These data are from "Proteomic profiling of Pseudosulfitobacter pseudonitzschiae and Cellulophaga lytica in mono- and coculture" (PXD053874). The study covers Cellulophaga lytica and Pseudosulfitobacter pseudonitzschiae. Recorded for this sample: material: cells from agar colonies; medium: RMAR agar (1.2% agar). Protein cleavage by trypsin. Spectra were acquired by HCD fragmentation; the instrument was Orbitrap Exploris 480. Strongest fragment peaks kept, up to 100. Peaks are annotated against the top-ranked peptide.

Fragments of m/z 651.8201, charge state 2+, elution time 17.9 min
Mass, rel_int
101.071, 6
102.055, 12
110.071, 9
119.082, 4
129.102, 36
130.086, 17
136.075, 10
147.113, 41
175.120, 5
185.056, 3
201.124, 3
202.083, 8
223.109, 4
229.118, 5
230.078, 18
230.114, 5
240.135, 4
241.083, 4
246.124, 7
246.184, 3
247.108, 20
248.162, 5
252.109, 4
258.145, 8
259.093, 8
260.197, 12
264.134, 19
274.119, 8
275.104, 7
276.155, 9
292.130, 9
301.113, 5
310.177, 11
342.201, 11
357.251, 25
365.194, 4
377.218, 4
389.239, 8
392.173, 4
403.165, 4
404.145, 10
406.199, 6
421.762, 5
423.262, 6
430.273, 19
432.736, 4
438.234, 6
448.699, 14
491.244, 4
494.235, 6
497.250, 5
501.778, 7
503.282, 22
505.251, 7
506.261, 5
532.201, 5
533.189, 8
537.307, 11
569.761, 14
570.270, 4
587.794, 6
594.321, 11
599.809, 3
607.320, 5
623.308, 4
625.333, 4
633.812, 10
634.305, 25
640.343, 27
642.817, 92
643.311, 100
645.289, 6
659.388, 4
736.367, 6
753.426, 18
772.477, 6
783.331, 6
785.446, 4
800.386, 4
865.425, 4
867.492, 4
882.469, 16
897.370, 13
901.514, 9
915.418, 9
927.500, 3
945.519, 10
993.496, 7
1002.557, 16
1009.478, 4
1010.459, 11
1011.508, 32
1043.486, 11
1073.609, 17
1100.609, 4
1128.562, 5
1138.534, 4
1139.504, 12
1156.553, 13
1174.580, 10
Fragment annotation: [(147.113, "y1 +K"), (276.155, "y2 +E"), (389.239, "y3 +L"), (503.282, "y4 +N"), (640.343, "y5 +H"), (753.426, "y6 +L"), (377.218, "y6^2"), (882.469, "y7 +E"), (1011.508, "y8 +E"), (506.261, "y8^2"), (1174.580, "y9 +Y"), (587.794, "y9^2"), (292.130, "b2 +QY"), (129.102, "y1-18"), (130.086, "y1-17"), (258.145, "y2-18"), (623.308, "y5-17"), (432.736, "y7-18^2"), (993.496, "y8-18"), (497.250, "y8-18^2"), (1156.553, "y9-18"), (274.119, "b2-18"), (275.104, "b2-17"), (403.165, "b3-18"), (404.145, "b3-17"), (532.201, "b4-18"), (533.189, "b4-17"), (645.289, "b5-18"), (783.331, "b6-17"), (392.173, "b6-17^2"), (897.370, "b7-17"), (448.699, "b7-18^2"), (1009.478, "b8-18"), (1010.459, "b8-17"), (1139.504, "b9-17"), (569.761, "b9-18^2"), (101.071, "a1"), (264.134, "a2"), (642.817, "prec-18^2"), (643.311, "prec-17^2"), (241.083, "int. EE-18"), (252.109, "int. HN"), (259.093, "int. EE"), (365.194, "int. LHN"), (494.235, "int. ELHN"), (102.055, "imm(E)"), (110.071, "imm(H)"), (136.075, "imm(Y)")]
Top candidate: QYEELHNLEK
Probability: 99%
Next best: -
Calculated mass: 1301.6252 Da; Precursor error: +0.4 ppm; Matched intensity: 63%; Bond coverage: 9 of 9; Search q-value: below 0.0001; Source protein: Carbamoyl-phosphate synthase, large subunit (Celly_0164, F0RGH4); Organism: Cellulophaga lytica; Observed mass: 1301.626 Da